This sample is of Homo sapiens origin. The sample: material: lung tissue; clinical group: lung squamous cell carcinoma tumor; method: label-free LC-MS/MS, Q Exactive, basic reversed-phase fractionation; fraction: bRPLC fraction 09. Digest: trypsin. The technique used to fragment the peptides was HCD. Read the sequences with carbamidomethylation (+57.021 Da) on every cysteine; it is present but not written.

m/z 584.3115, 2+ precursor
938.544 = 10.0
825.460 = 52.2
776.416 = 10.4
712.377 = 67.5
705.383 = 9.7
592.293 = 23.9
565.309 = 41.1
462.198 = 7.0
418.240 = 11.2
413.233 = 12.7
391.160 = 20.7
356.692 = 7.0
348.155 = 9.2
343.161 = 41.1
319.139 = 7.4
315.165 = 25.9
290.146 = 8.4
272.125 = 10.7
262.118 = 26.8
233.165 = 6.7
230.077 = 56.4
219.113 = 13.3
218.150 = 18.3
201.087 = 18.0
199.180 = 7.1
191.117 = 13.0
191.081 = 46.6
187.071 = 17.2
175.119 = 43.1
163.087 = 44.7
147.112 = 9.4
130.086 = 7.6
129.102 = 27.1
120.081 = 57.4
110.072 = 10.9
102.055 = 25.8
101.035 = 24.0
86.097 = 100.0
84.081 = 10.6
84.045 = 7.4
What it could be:
1. [Carbamyl]-GEILFFKDR (prob. 99%)
Intensity explained: 62%; Bonds covered: 8 of 8; Taxon: Homo sapiens
Peak labels: 86.097 immonium L/I, 712.377 y5, 120.081 immonium F, 230.077 b2, 825.460 y6, 175.119 y1, 565.309 y4, 343.161 b3, 315.165 a3, 102.055 immonium E, 101.035 b1, 413.233 y6^2, 418.240 y3, 84.081 immonium K-17, 938.544 y7, 290.146 y2, 84.045 immonium E-18, 356.692 y5^2